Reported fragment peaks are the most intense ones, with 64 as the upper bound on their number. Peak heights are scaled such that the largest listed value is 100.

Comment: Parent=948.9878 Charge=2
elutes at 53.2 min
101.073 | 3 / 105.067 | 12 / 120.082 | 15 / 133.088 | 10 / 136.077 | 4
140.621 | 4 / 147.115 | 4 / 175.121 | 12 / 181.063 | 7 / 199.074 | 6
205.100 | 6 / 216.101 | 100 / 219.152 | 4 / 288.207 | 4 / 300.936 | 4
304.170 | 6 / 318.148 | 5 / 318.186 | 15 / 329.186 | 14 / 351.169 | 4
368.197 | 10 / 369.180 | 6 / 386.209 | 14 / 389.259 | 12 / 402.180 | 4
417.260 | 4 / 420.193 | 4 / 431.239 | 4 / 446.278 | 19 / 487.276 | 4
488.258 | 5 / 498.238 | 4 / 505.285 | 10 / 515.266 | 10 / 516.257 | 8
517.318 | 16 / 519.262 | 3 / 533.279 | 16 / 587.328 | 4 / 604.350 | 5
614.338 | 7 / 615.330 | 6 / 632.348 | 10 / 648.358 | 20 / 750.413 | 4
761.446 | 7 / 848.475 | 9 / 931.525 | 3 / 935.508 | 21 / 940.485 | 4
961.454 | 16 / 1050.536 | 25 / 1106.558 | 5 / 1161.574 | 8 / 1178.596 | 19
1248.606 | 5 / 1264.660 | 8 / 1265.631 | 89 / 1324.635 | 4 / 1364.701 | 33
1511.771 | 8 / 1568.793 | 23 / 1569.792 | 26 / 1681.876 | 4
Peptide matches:
- SQIGFVSQDSSIMAGTIR (confidence 0.99)
Modified residues: none
Error: +10.5 ppm
Share of listed intensity explained: 82%
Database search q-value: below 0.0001
Measured neutral mass: 1895.961 Da
Peak annotations:
101.073 | 3 = imm Q / 105.067 | 12 = ? / 120.082 | 15 = imm F / 133.088 | 10 = ? / 136.077 | 4 = ?
140.621 | 4 = ? / 147.115 | 4 = ? / 175.121 | 12 = y1 / 181.063 | 7 = ? / 199.074 | 6 = b2-NH3
205.100 | 6 = internal GF / 216.101 | 100 = b2 / 219.152 | 4 = ? / 288.207 | 4 = y2 / 300.936 | 4 = ?
304.170 | 6 = internal GFV / 318.148 | 5 = ? / 318.186 | 15 = internal IGF / 329.186 | 14 = b3 / 351.169 | 4 = ?
368.197 | 10 = b4-H2O / 369.180 | 6 = b4-NH3 / 386.209 | 14 = b4 / 389.259 | 12 = y3 / 402.180 | 4 = ?
417.260 | 4 = ? / 420.193 | 4 = ? / 431.239 | 4 = ? / 446.278 | 19 = y4 / 487.276 | 4 = ?
488.258 | 5 = ? / 498.238 | 4 = ? / 505.285 | 10 = a5 / 515.266 | 10 = b5-H2O / 516.257 | 8 = b5-NH3
517.318 | 16 = y5 / 519.262 | 3 = ? / 533.279 | 16 = b5 / 587.328 | 4 = ? / 604.350 | 5 = a6
614.338 | 7 = b6-H2O / 615.330 | 6 = ? / 632.348 | 10 = b6 / 648.358 | 20 = y6 / 750.413 | 4 = ?
761.446 | 7 = y7 / 848.475 | 9 = y8 / 931.525 | 3 = ? / 935.508 | 21 = y9 / 940.485 | 4 = precursor-NH3^2+
961.454 | 16 = ? / 1050.536 | 25 = y10 / 1106.558 | 5 = ? / 1161.574 | 8 = y11-NH3 / 1178.596 | 19 = y11
1248.606 | 5 = y12-NH3 / 1264.660 | 8 = ? / 1265.631 | 89 = y12 / 1324.635 | 4 = ? / 1364.701 | 33 = y13
1511.771 | 8 = y14 / 1568.793 | 23 = y15 / 1569.792 | 26 = y15 13C / 1681.876 | 4 = y16

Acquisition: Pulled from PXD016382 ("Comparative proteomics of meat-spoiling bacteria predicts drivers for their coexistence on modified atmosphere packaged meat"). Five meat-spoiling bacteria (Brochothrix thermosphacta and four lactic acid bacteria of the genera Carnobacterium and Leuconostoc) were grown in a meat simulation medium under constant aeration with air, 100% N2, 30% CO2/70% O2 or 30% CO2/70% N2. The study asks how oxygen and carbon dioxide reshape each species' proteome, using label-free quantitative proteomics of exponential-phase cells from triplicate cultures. Experimental condition: material: bacterial cells; medium: meat simulation medium; time: exponential growth phase. Protein cleavage by trypsin. Run on Q Exactive HF-X, fragmented with HCD.